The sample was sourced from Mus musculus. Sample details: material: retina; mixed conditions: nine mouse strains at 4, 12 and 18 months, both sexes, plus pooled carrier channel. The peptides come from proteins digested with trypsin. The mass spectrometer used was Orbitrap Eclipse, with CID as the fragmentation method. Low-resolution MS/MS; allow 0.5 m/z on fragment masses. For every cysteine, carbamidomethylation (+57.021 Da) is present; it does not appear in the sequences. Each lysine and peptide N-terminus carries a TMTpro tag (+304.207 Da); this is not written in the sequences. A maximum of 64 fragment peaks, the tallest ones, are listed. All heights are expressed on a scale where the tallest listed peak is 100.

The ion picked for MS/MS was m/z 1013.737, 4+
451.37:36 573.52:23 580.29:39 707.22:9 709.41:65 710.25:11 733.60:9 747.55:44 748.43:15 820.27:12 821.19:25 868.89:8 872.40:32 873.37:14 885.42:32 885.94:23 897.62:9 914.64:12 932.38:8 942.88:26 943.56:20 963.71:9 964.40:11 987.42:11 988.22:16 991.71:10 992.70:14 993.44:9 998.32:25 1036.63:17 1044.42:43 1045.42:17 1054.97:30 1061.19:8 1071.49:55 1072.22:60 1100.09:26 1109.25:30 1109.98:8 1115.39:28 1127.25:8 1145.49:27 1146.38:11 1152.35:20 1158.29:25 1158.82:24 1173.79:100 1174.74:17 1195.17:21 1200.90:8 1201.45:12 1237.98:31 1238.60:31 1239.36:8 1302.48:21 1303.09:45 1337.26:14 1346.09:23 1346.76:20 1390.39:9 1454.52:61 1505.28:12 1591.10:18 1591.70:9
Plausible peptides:
- QGVDDIEKFEDEGAGFEESSETGDYEEK, probability 0.99
Formula: C156[13C]21H266N34[15N]6O67
Explained intensity: 57%
Backbone bonds with an ion: 18 of 27
Peak labels: 451.37 (y1); 573.52 (y7^2+); 580.29 (y2); 709.41 (y3); 710.25 (y3 13C); 747.55 (b8^2+); 821.19 (b9^2+); 872.40 (y4); 873.37 (y4 13C); 885.42 (b10^2+); 932.38 (b6); 942.88 (b11^2+); 987.42 (y5); 1044.42 (y6); 1045.42 (y6 13C); 1071.49 (b14^2+); 1100.09 (b15^2+); 1145.49 (y7); 1146.38 (y7 13C); 1173.79 (b16^2+); 1237.98 (b17^2+); 1303.09 (b18^2+); 1337.26 (b19-H2O^2+); 1346.09 (b19^2+); 1454.52 (b21^2+); 1591.10 (b24^2+)